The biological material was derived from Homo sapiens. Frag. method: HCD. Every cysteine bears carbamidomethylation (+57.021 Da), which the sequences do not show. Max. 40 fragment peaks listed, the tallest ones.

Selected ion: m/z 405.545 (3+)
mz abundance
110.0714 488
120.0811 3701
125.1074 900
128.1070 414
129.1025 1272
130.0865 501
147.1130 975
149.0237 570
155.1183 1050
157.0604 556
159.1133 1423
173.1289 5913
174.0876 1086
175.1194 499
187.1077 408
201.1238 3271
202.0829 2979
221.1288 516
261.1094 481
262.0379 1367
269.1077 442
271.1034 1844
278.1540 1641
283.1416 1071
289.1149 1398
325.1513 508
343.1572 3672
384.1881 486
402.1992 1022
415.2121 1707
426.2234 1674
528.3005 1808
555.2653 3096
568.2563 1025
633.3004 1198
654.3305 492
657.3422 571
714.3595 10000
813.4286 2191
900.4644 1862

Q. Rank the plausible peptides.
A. LSNSVGEIHMK 99%

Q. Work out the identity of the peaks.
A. 110.0714: immonium H, 129.1025: y1-H2O, 130.0865: y1-NH3, 147.1130: y1, 159.1133: int SV-CO, 173.1289: a2, 174.0876: int SN-CO, 187.1077: int SV, 201.1238: b2, 202.0829: int SN, 269.1077: int HM, 271.1034: int SNS-H2O, 278.1540: y2, 289.1149: int SNS, 384.1881: b4-H2O, 402.1992: b4, 415.2121: y3, 528.3005: y4, 657.3422: y5, 714.3595: y6, 813.4286: y7, 900.4644: y8

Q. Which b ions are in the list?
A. b2 and b4.